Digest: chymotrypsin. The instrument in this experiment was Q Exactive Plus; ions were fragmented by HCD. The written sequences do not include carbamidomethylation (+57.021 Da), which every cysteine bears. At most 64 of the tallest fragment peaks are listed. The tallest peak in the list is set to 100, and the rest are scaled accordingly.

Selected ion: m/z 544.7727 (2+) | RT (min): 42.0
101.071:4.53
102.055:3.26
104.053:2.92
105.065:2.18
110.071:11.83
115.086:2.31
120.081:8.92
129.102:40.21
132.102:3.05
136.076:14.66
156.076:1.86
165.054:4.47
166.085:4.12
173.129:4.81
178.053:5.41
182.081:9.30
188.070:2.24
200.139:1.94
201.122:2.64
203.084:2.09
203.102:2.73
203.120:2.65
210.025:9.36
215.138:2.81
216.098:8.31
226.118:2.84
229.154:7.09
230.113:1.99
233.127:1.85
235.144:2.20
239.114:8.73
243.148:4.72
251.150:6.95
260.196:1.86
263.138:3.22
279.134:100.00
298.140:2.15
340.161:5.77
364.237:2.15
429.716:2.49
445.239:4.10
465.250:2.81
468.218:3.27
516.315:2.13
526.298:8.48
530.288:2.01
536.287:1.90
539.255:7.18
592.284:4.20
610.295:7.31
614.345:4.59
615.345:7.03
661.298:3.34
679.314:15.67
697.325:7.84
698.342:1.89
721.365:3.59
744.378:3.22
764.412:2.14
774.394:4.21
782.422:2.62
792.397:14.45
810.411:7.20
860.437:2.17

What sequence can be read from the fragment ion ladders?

The neutral mass is 1087.531 Da for the 2+ precursor at m/z 544.7727.

b series (read from the N-terminus; start 1.007, a proton):
b2 239.114: +238.107 = a gap that fits H + T (order open)
b3 340.161: +101.047 = T
b4 468.218: +128.057 = Q
b5 539.255: +71.037 = A
b6 610.295: +71.040 = A
b7 697.325: +87.030 = S
b8 810.411: +113.086 = L/I
Remaining mass between the last b ion and MH+ - H2O: 260.12 = a gap that fits L/I + M(+15.99), or P + Y (order open)

The steps fix <gap 238.107>TQAASL<gap 260.12>, where a mass stands for residues that they leave open. Each L may be isoleucine.

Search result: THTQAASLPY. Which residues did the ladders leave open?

The gap of 238.107 is TH, calculated 238.107.
The gap of 260.12 is PY, calculated 260.116.
The peptide's calculated mass is 1087.530 Da.

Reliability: 0.99
Annotation: 101.071 (imm Q) | 110.071 (imm H) | 136.076 (imm Y) | 173.129 (internal SL-CO) | 182.081 (y1) | 201.122 (internal SL) | 230.113 (internal TQ) | 239.114 (b2) | 279.134 (y2) | 340.161 (b3) | 468.218 (b4) | 539.255 (b5) | 592.284 (b6-H2O) | 610.295 (b6) | 679.314 (b7-H2O) | 697.325 (b7) | 792.397 (b8-H2O) | 810.411 (b8)